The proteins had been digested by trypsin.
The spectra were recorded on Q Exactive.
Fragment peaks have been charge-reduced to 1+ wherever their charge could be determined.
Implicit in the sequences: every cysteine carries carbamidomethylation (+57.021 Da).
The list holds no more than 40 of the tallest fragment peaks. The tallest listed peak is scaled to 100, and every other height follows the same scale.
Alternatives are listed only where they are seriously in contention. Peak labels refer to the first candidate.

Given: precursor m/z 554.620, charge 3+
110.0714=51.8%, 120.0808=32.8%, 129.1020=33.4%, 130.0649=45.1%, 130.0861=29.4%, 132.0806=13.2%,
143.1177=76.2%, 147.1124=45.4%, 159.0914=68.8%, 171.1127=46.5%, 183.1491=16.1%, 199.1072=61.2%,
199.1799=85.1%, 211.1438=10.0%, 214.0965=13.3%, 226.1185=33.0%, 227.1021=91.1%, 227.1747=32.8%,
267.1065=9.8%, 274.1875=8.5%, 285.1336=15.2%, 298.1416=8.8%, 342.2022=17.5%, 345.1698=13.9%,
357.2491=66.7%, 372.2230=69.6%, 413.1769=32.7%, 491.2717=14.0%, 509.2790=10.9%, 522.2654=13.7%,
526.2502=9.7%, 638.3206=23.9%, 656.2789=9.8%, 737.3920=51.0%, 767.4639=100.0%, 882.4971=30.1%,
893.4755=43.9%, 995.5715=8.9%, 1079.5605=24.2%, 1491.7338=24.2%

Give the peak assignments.
110.0714 H immonium, 129.1020 y(1)-H2O, 130.0861 y(1)-NH3, 143.1177 a(2), 147.1124 y(1), 159.0914 W immonium, 171.1127 b(2), 199.1072 PE-CO internal, 226.1185 PQ internal, 227.1021 PE internal, 267.1065 EH internal, 298.1416 APE internal, 372.2230 y(3), 491.2717 y(4)-H2O, 509.2790 y(4), 638.3206 y(5), 656.2789 PEWWG internal, 737.3920 y(6), 893.4755 y(8), 1079.5605 y(9), 1491.7338 y(12)

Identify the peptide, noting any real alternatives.
VAPEWWGVVEHPQK (confident)